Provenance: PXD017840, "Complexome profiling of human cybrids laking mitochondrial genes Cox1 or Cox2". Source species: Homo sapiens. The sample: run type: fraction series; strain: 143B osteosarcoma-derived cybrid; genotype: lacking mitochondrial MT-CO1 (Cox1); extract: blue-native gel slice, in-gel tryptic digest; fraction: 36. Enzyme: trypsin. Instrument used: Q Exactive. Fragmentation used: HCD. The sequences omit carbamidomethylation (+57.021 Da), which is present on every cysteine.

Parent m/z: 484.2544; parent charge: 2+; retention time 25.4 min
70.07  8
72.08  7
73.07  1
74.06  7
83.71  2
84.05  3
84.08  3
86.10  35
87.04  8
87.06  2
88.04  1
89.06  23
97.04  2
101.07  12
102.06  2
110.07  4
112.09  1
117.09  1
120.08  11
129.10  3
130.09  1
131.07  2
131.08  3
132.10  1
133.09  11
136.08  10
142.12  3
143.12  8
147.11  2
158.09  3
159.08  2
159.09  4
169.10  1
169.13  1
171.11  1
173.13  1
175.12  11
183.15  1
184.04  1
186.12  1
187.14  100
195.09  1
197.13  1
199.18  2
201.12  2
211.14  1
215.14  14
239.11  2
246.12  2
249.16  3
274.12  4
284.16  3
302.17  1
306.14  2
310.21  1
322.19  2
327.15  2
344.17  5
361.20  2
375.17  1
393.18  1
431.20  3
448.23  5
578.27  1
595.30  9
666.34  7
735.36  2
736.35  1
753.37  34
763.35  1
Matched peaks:
y1 +R: 175.12
y2 +W: 361.20
y3 +S: 448.23
y4 +F: 595.30
y5 +A: 666.34
y6 +S: 753.37
b2 +TL: 215.14
b3 +S: 302.17
y1-NH3: 158.09
y2-NH3: 344.17
y3-NH3: 431.20
y4-NH3: 578.27
y6-H2O: 735.36
b2-H2O: 197.13
b3-H2O: 284.16
a1: 74.06
a2: 187.14
internal SA-CO: 131.08
internal SA: 159.08
internal LS-CO: 173.13
internal LS: 201.12
internal SW-CO: 246.12
internal SW: 274.12
internal SAF: 306.14
internal SAFS: 393.18
immonium L/I: 86.10
immonium R-NH3: 112.09
immonium F: 120.08
immonium W: 159.09
Best candidate: TLSAFSWR
How sure: 0.99
Also possible: nothing close
Mods: none | Molecular formula: C45H66N12O12 | Theoretical neutral mass: 966.4923 Da | Precursor error: +2.0 ppm | Matched intensity: 65% | Cleavages seen: 6 of 7 | Species: Homo sapiens | Order taken from the database: T1-L2